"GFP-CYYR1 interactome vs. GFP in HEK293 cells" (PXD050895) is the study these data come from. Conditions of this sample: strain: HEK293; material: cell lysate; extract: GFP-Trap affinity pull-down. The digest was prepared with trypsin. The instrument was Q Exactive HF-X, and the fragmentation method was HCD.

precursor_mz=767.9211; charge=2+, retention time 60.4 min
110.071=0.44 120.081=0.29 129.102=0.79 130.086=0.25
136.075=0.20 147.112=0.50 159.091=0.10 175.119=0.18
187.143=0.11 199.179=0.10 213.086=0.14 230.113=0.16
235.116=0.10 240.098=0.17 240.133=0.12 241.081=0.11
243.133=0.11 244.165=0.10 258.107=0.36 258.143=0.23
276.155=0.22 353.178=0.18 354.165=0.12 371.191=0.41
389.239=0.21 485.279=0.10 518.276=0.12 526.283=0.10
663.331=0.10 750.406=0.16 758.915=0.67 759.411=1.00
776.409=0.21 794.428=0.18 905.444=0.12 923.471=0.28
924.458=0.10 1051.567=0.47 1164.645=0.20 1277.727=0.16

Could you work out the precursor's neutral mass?
A neutral mass of 1533.828 Da follows from (m/z − 1.00728) × 2.

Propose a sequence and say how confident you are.
QELIKEYLELEK 99%

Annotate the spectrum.
precursor-17^2 at 759.411, y1-18 at 129.102, precursor-18^2 at 758.915, y1 at 147.112, y8 at 1051.567, b3 at 371.191, b2 at 258.107, y7 at 923.471, y1-17 at 130.086, y2-18 at 258.143, y2 at 276.155, y3 at 389.239, y6-18 at 776.409, Imm-Y at 136.075, y9 at 1164.645, b3-18 at 353.178, y6 at 794.428, b2-18 at 240.098, a2 at 230.113, y10 at 1277.727, y4 at 518.276, b3-17 at 354.165, EL internal at 243.133, b2-17 at 241.081, y8^2 at 526.283